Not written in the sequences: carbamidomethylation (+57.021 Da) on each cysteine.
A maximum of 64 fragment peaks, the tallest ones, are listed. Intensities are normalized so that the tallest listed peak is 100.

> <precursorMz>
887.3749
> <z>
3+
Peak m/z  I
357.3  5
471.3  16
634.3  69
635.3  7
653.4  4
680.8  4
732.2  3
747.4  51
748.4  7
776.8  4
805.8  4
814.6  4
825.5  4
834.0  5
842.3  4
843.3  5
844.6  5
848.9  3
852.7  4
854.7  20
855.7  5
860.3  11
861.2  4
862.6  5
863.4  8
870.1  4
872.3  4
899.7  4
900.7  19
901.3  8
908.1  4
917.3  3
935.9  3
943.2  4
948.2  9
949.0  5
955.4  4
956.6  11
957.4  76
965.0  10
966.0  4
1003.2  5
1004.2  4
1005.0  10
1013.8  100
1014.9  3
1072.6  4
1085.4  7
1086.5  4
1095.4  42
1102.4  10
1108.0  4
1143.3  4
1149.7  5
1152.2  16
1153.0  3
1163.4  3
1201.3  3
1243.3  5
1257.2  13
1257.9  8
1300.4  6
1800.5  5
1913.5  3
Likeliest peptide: EGEEANTELES[+79.9663]DDEDGLIYNPLK
Estimated confidence: low, 55%
Close rivals: EGEEANT[+79.9663]ELESDDEDGLIYNPLK [low, 45%]
Same sequence; the site is what is uncertain.
Observed mass: 2659.103 Da
Peak labels (first sequence):
y3: 357.3
y4: 471.3
y5: 634.3
y6: 747.4
b8: 860.3
b10: 1102.4
b15²⁺: 872.3
b16: 1800.5
b17: 1913.5
b17²⁺: 957.4
b18²⁺: 1013.8
b19²⁺: 1095.4
b22²⁺: 1257.9
y16-H2O²⁺: 956.6
b8-H2O: 842.3
b9-H2O: 955.4
b10-NH3: 1085.4
b14-H2O²⁺: 805.8
b15-H2O²⁺: 863.4
b17-H2O²⁺: 948.2
b18-H3PO4²⁺: 965.0
b18-H2O²⁺: 1005.0
b16²⁺ or y15²⁺: 900.7
b21-H3PO4²⁺ or b20²⁺: 1152.2
precursor-H3PO4³⁺: 854.7
y6 isotope: 748.4
b8 isotope: 861.2

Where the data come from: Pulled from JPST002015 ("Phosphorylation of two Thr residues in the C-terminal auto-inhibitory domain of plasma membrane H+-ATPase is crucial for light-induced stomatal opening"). Species of origin: Arabidopsis thaliana. Conditions of this sample: material: guard cell protoplasts; extract: phosphopeptides (HAMMOC enrichment). Enzymatic digestion was performed using trypsin. Analysis was carried out on LTQ Orbitrap. The fragment scans are low resolution (about ±0.5 m/z).